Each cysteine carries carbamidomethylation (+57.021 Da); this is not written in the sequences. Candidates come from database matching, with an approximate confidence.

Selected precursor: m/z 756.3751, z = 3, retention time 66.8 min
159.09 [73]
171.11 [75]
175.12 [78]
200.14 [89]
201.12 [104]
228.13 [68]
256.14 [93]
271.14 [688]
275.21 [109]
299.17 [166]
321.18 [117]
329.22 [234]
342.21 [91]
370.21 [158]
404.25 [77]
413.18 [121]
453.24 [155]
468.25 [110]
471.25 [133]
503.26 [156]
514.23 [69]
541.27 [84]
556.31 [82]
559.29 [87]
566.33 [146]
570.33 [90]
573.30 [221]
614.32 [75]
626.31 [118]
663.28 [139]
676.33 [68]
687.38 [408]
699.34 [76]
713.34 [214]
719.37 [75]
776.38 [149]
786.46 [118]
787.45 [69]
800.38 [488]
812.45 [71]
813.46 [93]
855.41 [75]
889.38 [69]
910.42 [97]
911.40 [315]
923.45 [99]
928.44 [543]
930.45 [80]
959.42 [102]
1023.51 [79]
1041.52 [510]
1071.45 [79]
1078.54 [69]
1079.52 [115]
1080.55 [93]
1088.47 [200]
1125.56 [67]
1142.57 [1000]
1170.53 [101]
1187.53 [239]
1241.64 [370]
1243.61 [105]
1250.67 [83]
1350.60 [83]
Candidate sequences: not identified

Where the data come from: The sample was prepared from Homo sapiens. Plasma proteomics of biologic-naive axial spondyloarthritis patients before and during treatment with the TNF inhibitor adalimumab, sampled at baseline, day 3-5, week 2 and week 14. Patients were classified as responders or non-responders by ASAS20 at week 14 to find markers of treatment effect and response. Enzyme: trypsin. The data come from Q Exactive HF.